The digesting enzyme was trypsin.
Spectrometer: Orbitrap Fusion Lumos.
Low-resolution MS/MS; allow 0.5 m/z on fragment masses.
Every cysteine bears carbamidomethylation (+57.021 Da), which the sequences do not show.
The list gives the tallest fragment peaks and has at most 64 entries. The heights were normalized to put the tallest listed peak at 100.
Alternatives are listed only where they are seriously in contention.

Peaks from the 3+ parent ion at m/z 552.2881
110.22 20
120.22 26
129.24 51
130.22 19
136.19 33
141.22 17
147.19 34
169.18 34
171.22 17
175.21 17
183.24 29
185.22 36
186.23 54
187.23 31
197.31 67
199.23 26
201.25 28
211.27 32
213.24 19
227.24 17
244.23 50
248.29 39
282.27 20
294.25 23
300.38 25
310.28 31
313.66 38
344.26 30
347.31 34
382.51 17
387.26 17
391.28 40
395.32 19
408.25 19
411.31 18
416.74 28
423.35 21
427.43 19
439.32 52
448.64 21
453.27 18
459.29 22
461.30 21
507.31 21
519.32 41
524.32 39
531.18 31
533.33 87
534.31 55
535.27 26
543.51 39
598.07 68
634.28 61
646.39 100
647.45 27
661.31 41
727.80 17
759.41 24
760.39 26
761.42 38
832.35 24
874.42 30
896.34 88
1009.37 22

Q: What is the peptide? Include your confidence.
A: RSFQDM[Oxidation]DLISVVTK, firm, 99%

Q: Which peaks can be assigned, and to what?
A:
147.19  y1
248.29  y2
347.31  y3
533.33  y5
646.39  y6
759.41  y7
244.23  b2
391.28  b3
519.32  b4
634.28  b5
896.34  b7
448.64  b7^2
1009.37  b8
227.24  b2-NH3
129.24  a1 or y1-H2O
120.22  Imm-F
647.45  y6 iso1

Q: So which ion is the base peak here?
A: The signal at m/z 646.39 is annotated y6: the last 6 residues (ISVVTK), charge 1+.

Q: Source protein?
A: Uncharacterized protein (SPN3US_0022, G5DEB5), residues 482 to 495.